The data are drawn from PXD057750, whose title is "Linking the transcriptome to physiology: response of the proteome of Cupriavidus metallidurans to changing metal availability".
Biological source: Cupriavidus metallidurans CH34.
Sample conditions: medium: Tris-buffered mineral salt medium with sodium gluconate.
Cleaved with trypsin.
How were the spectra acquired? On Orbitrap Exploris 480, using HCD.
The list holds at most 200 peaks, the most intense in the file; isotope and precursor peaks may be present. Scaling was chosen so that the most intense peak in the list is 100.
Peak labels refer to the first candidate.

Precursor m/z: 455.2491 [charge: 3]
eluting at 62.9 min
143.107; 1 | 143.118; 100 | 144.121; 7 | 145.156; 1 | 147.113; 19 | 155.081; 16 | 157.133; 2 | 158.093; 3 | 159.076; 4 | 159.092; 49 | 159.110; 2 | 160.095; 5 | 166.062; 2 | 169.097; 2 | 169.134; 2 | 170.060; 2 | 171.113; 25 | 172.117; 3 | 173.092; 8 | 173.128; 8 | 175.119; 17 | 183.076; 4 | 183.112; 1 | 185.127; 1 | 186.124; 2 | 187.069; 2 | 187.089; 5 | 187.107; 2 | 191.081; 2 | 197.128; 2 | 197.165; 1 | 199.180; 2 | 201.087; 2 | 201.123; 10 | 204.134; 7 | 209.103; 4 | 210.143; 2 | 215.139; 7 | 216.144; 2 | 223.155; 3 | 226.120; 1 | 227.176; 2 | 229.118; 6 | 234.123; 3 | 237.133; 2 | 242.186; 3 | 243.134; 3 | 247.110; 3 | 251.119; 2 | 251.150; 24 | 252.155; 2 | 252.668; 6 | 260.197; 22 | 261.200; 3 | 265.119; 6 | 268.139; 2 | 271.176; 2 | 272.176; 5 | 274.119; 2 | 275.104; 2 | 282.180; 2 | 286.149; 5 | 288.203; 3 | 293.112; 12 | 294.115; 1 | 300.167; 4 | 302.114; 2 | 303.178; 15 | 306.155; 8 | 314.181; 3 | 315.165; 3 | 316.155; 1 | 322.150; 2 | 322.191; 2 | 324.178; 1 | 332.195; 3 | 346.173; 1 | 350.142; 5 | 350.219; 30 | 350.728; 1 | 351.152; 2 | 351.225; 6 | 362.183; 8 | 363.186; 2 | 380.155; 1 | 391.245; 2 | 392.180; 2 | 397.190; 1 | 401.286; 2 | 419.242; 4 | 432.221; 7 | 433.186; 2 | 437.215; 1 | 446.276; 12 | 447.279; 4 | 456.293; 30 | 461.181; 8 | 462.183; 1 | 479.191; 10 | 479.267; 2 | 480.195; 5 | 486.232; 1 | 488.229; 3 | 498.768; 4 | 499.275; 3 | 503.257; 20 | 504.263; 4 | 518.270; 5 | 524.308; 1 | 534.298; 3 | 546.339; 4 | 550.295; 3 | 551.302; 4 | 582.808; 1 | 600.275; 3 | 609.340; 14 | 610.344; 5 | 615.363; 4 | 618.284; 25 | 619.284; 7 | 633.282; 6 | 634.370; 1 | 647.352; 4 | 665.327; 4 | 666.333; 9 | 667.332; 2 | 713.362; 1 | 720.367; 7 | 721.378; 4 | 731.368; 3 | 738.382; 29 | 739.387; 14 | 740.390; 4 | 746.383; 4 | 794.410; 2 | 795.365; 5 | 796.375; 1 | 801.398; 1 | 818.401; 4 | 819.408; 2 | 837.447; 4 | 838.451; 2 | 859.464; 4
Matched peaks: 175.119 = y_1 +R; 303.178 = y_2 +Q; 432.221 = y_3 +E; 503.257 = y_4 +A; 618.284 = y_5 +D; 731.368 = y_6 +L; 818.401 = y_7 +S; 251.150 = b_2 +LH; 350.219 = b_3 +V; 546.339 = b_5 +PV; 158.093 = y_1-17; 286.149 = y_2-17; 486.232 = y_4-17; 600.275 = y_5-18; 713.362 = y_6-18; 615.363 = b_6-18; 223.155 = a_2; 252.155 = b_2 M+1; 351.225 = b_3 M+1; 504.263 = y_4 M+1; 619.284 = y_5 M+1; 819.408 = y_7 M+1
Proposed peptides:
1. LHVPVSLDAEQR (high)
Modifications: none | Formula: C59H98N18O19 | Precursor mass error: -0.1 ppm | Intensity explained: 21% | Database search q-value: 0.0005 | Source protein: 5-methyltetrahydropteroyltriglutamate--homocysteine methyltransferase (metE, Q1LEK0) | Position in protein: 330-341 | Organism: Cupriavidus metallidurans | Observed mass: 1362.725 Da | Specificity: one end was not made by the enzyme | Order not fixed by the main ion series: L1-H2, P4-V5